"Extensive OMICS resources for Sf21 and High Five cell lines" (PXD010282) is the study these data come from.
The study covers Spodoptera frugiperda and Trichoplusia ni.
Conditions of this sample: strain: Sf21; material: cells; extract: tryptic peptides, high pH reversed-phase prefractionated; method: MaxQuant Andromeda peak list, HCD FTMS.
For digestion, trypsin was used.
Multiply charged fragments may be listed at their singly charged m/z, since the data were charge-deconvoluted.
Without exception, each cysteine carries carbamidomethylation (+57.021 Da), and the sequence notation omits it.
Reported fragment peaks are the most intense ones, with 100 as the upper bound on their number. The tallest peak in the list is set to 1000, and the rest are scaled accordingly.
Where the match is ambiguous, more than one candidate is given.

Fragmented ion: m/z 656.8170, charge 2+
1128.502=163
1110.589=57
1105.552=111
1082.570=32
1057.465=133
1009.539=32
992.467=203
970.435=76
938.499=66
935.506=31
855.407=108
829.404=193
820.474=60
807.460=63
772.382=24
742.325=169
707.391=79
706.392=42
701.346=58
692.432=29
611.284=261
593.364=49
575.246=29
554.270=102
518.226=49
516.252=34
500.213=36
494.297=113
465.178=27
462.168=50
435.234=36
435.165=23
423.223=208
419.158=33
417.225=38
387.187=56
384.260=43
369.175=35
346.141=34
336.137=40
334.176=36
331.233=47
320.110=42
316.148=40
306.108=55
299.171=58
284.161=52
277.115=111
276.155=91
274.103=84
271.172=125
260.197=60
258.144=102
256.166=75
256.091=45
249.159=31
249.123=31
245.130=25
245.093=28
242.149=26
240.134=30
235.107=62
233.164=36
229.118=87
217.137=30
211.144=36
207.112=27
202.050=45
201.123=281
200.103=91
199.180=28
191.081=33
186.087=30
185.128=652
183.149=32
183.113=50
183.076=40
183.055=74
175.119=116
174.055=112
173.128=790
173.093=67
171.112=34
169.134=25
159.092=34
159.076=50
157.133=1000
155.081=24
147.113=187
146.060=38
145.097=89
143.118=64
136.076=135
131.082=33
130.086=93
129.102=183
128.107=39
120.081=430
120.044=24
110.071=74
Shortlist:
#1 ALASDLMGMFEK (99%)
PTMs: none
Formula: C57H93N13O18S2
Calculated mass: 1311.6203 Da
Matched intensity: 52%
Peptide ends: one end was not made by the enzyme
Stretches of unproven order: A1-L2, G8-M9
Fragment matches: immonium F = 120.081 | y1-18 = 129.102 | y1-17 = 130.086 | internal AS-28 = 131.082 | y1 = 147.113 | a2 = 157.133 | internal AS = 159.076 | b2 = 185.128 | internal DL-28 = 201.123 | internal LM-28 = 217.137 | internal DL = 229.118 | internal LM = 245.130 | internal FE-28 = 249.123 | internal ASD-18 = 256.091 | b3 = 256.166 | y2-18 = 258.144 | internal ASD = 274.103 | y2 = 276.155 | internal FE = 277.115 | internal SDL = 316.148 | internal MGM = 320.110 | internal GMF = 336.137 | internal LASD = 387.187 | y3 = 423.223 | internal GMFE = 465.178 | y5 = 611.284 | y6 = 742.325 | y7 = 855.407 | y8 = 970.435 | y9 = 1057.465 | y10 = 1128.502